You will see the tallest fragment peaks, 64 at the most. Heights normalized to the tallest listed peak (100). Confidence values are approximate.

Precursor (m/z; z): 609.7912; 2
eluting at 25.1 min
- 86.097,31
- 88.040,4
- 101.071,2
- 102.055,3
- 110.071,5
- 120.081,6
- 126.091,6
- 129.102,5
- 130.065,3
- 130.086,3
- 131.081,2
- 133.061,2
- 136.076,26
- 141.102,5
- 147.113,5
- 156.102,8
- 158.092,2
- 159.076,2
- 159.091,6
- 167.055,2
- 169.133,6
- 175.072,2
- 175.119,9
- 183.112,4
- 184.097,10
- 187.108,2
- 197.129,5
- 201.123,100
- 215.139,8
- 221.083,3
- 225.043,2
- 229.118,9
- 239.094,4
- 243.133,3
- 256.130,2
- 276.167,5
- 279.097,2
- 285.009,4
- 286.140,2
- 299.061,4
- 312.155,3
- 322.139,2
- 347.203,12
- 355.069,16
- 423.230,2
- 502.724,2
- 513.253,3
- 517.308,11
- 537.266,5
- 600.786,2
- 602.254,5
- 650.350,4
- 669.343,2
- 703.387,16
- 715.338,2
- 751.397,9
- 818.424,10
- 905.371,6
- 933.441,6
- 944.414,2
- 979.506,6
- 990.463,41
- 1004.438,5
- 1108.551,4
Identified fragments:
- a2, 201.12
- y8, 990.46
- imm L/I, 86.10
- y5, 703.39
- y3, 347.20
- y4, 517.31
- b2, 229.12
- y1, 175.12
- imm W, 159.09
- imm K(ac)-17, 126.09
- y7, 933.44
- y2, 276.17
- a1, 88.04
- b3, 286.14
- p-18(2+), 600.79
- y1-17, 158.09
Proposed peptides:
1) DIGDDWK(ac)ATR	99%
Molecular formula: C52H79N15O19; Calculated monoisotopic mass: 1217.5677 Da; Mass error: +0.1 ppm; Matched intensity: 54%; Source protein: Avidin (AVD, P02701); Position in protein: 129-138; Protein's organism: Gallus gallus; Observed mass: 1217.568 Da; Specificity: one end was not made by the enzyme

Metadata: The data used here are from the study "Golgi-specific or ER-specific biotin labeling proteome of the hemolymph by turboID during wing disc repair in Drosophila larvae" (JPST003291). Source organism: Drosophila melanogaster. Sample conditions: material: larval hemolymph; genotype: fat body Mgat2-V5-TurboID (Golgi-targeted); treatment: wing disc ablation. For digestion, trypsin was used. Fragmentation by HCD; spectra measured on Q Exactive.